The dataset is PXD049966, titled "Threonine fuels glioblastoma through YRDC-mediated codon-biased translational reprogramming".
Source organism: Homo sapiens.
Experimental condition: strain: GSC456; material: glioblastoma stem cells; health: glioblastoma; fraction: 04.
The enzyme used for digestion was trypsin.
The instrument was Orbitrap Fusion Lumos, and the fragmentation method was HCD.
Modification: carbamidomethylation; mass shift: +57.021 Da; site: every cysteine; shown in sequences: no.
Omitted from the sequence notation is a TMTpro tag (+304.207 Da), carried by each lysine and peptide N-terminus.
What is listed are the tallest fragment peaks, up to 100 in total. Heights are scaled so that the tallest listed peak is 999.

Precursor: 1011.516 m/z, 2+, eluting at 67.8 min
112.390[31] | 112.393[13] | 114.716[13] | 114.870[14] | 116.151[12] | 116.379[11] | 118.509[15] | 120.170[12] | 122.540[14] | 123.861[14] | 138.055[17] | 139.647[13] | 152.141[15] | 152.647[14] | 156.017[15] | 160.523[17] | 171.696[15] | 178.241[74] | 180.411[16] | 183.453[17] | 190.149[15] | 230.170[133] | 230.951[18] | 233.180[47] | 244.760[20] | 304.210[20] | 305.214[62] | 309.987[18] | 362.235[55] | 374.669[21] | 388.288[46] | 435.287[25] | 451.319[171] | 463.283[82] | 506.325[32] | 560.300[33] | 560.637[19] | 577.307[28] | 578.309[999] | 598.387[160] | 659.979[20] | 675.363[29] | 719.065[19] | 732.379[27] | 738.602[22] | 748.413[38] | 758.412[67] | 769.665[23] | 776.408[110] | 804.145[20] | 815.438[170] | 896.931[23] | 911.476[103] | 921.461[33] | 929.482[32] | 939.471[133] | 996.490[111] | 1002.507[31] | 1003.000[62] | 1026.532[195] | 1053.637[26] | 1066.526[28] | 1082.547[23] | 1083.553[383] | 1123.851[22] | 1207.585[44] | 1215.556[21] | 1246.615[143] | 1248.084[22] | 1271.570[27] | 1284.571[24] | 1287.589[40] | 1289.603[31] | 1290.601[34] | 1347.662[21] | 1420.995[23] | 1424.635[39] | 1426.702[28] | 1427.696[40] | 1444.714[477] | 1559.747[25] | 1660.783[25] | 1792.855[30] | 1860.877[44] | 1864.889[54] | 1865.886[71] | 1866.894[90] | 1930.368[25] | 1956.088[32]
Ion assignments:
305.214	intact tag
362.235	b1
435.287	a2
451.319	y1
463.283	b2
560.300	b3-H2O
578.309	b3
598.387	y2
675.363	b4
748.413	a5
758.412	y3
776.408	b5
815.438	y4
911.476	a6
921.461	b6-H2O
929.482	y5
939.471	b6
996.490	b7
1002.507	prec-H2O++
1003.000	prec-NH3++
1026.532	y6
1066.526	y7-NH3
1083.553	y7
1207.585	b9
1246.615	y8
1347.662	y9
1424.635	b11
1426.702	y10-H2O
1427.696	y10-NH3
1444.714	y10
1559.747	y11
1660.783	y12
Matches:
1. GTDPTYGPNGCFK (0.99)
Modified residues: only the fixed ones
Chemical formula: C77[13C]14H138N18[15N]4O27S
Calculated monoisotopic mass: 2021.0174 Da
Bond coverage: 12 of 12
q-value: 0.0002
Source protein: Inhibitor of nuclear factor kappa-B kinase subunit beta (IKBKB, O14920)
Protein's organism: Homo sapiens
Measured neutral mass: 2021.017 Da
Residues whose order the peaks leave open: none